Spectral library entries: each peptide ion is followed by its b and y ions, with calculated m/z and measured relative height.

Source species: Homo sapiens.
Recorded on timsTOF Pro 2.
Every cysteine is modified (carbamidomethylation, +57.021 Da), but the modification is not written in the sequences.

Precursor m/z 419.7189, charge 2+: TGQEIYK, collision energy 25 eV
287.135[34] <b3>
310.176[75] <y2>
416.178[35] <b4>
423.260[32] <y3>
529.262[29] <b5>
552.303[46] <y4>
680.361[88] <y5>
737.383[100] <y6>

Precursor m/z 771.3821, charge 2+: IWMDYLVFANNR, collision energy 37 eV
300.171[46] <b2>
403.205[35] <y3>
474.242[37] <y4>
546.238[37] <b4>
621.310[100] <y5>
709.301[22] <b5>
720.379[45] <y6>
822.385[22] <b6>
833.463[31] <y7>
996.526[30] <y8>
1111.553[8] <y9>
1242.594[18] <y10>

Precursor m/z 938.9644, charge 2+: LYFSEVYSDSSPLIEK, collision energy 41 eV
276.155[91] <y2>
277.155[75] <b2>
424.223[89] <b3>
640.298[100] <b5>
686.408[81] <y6>
739.366[21] <b6>
773.440[81] <y7>
888.467[53] <y8>
975.499[21] <y9>
1138.563[64] <y10>

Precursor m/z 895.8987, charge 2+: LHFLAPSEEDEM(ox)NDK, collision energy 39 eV
251.150[58] <b2>
376.183[14] <y3>
398.219[100] <b3>
511.303[51] <b4>
523.218[33] <y4>
582.340[60] <b5>
652.261[36] <y5>
767.288[47] <y6>
895.467[14] <b8>
896.330[14] <y7>
1209.458[12] <y10>

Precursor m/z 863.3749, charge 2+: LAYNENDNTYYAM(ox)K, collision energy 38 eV
294.148[54] <y2>
365.185[100] <y3>
462.235[54] <b4>
591.277[76] <b5>
691.312[93] <y5>
705.320[61] <b6>
820.347[70] <b7>
906.403[52] <y7>
934.390[57] <b8>
1021.430[22] <y8>
1035.438[76] <b9>
1264.515[52] <y10>
1378.558[26] <y11>

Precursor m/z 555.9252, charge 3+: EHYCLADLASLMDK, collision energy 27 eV
262.140[57] <y2>
295.605[100] <b4^2+>
352.147[73] <b5^2+>
393.180[79] <y3>
430.172[19] <b3>
445.179[43] <b7^2+>
501.721[63] <b8^2+>
506.264[30] <y4>
590.203[53] <b4>
593.296[99] <y5>
664.333[76] <y6>
700.333[76] <y12^2+>
703.287[79] <b5>
774.324[49] <b6>
777.417[33] <y7>
889.351[14] <b7>
892.444[30] <y8>
963.482[31] <y9>
1002.435[69] <b8>

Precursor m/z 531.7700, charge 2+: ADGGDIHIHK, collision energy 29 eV
244.093[10] <b3>
284.172[57] <y2>
397.256[26] <y3>
416.141[100] <b5>
529.225[9] <b6>
534.315[92] <y4>
647.399[51] <y5>
666.284[58] <b7>
762.426[23] <y6>
779.368[10] <b8>
819.447[39] <y7>
876.469[37] <y8>
916.427[37] <b9>
991.496[19] <y9>

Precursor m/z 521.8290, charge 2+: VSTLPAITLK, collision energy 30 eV
260.197[14] <y2>
288.155[9] <b3>
361.245[23] <y3>
401.239[12] <b4>
474.329[13] <y4>
545.366[8] <y5>
642.419[100] <y6>
755.503[12] <y7>
856.550[16] <y8>
943.582[4] <y9>

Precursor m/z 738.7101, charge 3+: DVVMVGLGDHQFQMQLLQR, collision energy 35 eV
215.103[29] <b2>
303.178[19] <y2>
314.171[100] <b3>
416.262[6] <y3>
445.212[31] <b4>
529.346[39] <y4>
544.280[22] <b5>
596.319[14] <y9^2+>
657.404[7] <y5>
664.848[26] <y10^2+>
714.385[16] <b7>
750.872[23] <y12^2+>
771.407[14] <b8>
779.363[12] <b14^2+>
788.445[25] <y6>
807.414[35] <y13^2+>
835.925[70] <y14^2+>
885.459[30] <y15^2+>
886.434[33] <b9>
916.503[26] <y7>
950.980[33] <y16^2+>
956.476[14] <b17^2+>
1000.514[6] <y17^2+>
1063.572[24] <y8>